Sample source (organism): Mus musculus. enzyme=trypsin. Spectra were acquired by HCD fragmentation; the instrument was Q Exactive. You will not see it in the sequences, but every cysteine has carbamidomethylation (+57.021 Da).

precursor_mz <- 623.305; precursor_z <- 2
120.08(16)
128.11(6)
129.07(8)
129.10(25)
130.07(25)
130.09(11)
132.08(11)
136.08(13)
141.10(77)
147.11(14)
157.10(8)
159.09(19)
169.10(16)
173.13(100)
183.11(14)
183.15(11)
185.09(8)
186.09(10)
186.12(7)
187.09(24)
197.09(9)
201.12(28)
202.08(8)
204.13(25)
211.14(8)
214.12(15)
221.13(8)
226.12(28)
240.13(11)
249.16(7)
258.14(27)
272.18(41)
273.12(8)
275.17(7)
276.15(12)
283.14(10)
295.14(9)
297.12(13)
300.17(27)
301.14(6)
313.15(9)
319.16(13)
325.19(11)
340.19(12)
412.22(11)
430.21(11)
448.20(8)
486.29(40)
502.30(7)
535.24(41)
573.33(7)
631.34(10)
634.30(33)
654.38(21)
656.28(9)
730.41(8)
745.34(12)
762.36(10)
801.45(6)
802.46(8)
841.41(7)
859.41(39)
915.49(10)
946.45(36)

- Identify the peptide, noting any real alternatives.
  LWSPQVSEDGK
Confidence: probable, 90%

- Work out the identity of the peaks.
  y1 147.11, y2 204.13, y3 319.16, y4 448.20, y5 535.24, y6 634.30, y7 762.36, y8 859.41, y8++ 430.21, y9 946.45, b2 300.17, y1-H2O 129.10, y1-NH3 130.09, y2-H2O 186.12, y7-NH3 745.34, y8-H2O 841.41, a2 272.18, int. SPQ-H2O 295.14, int. SPQ 313.15, int. PQV 325.19, int. SPQV 412.22, Imm-W 159.09

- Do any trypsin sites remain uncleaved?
  No missed sites.

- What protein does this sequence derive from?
  PDZ and LIM domain protein 3 (Pdlim3, O70209), residues 87 to 97.

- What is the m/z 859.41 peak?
  That peak, m/z 859.41, is y8: the last 8 residues (PQVSEDGK), charge 1+.

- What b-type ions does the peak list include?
  b2.